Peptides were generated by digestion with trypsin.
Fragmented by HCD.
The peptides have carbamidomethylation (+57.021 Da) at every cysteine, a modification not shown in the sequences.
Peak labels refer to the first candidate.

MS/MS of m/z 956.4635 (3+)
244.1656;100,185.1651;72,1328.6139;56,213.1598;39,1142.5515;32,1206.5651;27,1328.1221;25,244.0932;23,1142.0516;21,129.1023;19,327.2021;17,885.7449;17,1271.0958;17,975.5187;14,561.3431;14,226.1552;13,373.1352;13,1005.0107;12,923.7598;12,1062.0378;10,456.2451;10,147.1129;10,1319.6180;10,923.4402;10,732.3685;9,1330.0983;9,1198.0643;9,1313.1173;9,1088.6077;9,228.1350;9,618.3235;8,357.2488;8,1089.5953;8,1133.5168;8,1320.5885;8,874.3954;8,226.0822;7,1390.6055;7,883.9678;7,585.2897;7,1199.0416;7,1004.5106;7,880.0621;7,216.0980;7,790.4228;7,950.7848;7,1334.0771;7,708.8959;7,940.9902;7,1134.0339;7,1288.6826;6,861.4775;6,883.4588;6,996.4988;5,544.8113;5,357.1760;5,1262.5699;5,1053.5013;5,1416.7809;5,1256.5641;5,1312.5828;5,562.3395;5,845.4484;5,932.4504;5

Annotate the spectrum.
147.1129 [y1] | 244.1656 [y2] | 357.2488 [y3] | 561.3431 [y5] | 861.4775 [y8] | 975.5187 [y9] | 1088.6077 [y10] | 544.8113 [y10^2] | 1288.6826 [y12] | 1416.7809 [y13] | 708.8959 [y13^2] | 790.4228 [y14^2] | 883.4588 [y15^2] | 1004.5106 [y17^2] | 1062.0378 [y18^2] | 1142.0516 [y19^2] | 1206.5651 [y20^2] | 1271.0958 [y21^2] | 1328.1221 [y22^2] | 885.7449 [y22^3] | 923.4402 [y23^3] | 213.1598 [b2] | 327.2021 [b3] | 456.2451 [b4] | 585.2897 [b5] | 1312.5828 [b22^2] | 129.1023 [y1-H2O] | 226.1552 [y2-H2O] | 1053.5013 [y18-NH3^2] | 1133.5168 [y19-NH3^2] | 1198.0643 [y20-NH3^2] | 1262.5699 [y21-NH3^2] | 1319.6180 [y22-NH3^2] | 185.1651 [a2] | 950.7848 [prec-NH3^3] | 216.0980 [internal-NE-CO] | 226.0822 [internal-NE-H2O] | 228.1350 [internal-LN] | 244.0932 [internal-NE] | 357.1760 [internal-LNE] | 373.1352 [internal-NEE] | 883.9678 [y15^2 13C] | 1005.0107 [y17^2 13C] | 1142.5515 [y19^2 13C] | 1328.6139 [y22^2 13C]

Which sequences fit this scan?
VLNEECDQNWYKAELNGKDGFIPK
Estimated probability: 99%